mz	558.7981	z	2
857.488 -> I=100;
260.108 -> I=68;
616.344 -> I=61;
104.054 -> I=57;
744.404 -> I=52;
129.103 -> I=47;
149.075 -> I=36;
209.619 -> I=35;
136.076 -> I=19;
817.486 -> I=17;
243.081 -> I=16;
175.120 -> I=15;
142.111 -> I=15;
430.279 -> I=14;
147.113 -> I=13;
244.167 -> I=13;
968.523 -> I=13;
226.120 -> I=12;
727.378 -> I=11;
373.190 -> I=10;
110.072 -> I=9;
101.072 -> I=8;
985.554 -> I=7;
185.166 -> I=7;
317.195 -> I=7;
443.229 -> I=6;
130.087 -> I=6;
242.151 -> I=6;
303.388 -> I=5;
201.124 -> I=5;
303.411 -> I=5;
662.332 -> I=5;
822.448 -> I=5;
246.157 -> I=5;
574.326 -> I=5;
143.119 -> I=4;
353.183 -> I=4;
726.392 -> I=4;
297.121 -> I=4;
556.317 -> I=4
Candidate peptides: {"MQLQGELAAR": "high, 99%"}
Precursor error: +5.3 ppm
Protein: Uncharacterized protein, isoform B (Dmel\CG18324, A1Z9M0)
Organism: Drosophila melanogaster
Measured neutral mass: 1115.582 Da
Fragment ions:
Q immonium	101.07
M immonium	104.05
y(1)	175.12
int(QL)	242.15
b(2)-NH3	243.08
y(2)	246.16
b(2)	260.11
y(3)	317.20
b(3)	373.19
y(4)	430.28
y(6)	616.34
y(7)-H2O	726.39
y(7)-NH3	727.38
y(7)	744.40
y(8)	857.49
y(9)-NH3	968.52
y(9)	985.55

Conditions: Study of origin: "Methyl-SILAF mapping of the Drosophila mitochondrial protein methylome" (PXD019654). In terms of species, the sample is from Drosophila melanogaster. The protease used was trypsin. Fragmentation was done with HCD.